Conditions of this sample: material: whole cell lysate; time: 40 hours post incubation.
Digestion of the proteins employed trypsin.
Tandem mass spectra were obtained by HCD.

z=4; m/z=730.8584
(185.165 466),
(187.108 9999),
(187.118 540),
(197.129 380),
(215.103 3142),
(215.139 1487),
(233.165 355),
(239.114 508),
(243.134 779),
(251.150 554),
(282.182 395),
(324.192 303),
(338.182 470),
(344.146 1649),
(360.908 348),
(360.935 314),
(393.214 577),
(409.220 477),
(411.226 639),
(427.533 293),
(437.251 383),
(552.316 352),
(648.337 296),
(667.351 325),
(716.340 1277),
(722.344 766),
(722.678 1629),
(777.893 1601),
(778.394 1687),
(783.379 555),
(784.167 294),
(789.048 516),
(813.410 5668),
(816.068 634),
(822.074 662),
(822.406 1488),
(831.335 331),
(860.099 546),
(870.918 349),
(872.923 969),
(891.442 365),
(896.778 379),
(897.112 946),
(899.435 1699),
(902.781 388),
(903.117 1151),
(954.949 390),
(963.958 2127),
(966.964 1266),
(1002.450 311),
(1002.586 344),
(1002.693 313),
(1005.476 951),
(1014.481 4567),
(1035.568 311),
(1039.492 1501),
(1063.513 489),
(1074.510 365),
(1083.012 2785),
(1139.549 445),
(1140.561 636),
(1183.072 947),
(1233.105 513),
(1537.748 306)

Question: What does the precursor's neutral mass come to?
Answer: Subtract 1.00728 from the m/z and multiply the result by 4: 2919.404 Da.

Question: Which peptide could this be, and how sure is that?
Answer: DVEIVSLHTEGDAPYVRPEFQESFR
Confidence: 0.99

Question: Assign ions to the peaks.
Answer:
a2 187.108
b2 215.103
internal-EI-CO 215.139
internal-HT 239.114
internal-EI 243.134
internal-LH 251.150
internal-SLH 338.182
b3 344.146
y3 409.220
internal-VSLH 437.251
y18(3+) 722.344
y18(3+) iso1 722.678
y12(2+) 777.893
y12(2+) iso1 778.394
y20(3+) 789.048
y13(2+) 813.410
y21(3+) 822.074
y21(3+) iso1 822.406
y14(2+) 870.918
y15(2+) 899.435
y23(3+) 902.781
y23(3+) iso1 903.117
y16-H2O(2+) 954.949
y16(2+) 963.958
y17-H2O(2+) 1005.476
y17(2+) 1014.481
y8 1039.492
y18(2+) 1083.012
y19(2+) 1139.549
y20(2+) 1183.072
y12-NH3 1537.748

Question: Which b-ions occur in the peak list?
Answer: b2 and b3.

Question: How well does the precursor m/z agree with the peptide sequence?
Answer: A theoretical m/z of 730.8583 puts the error at +0.2 ppm.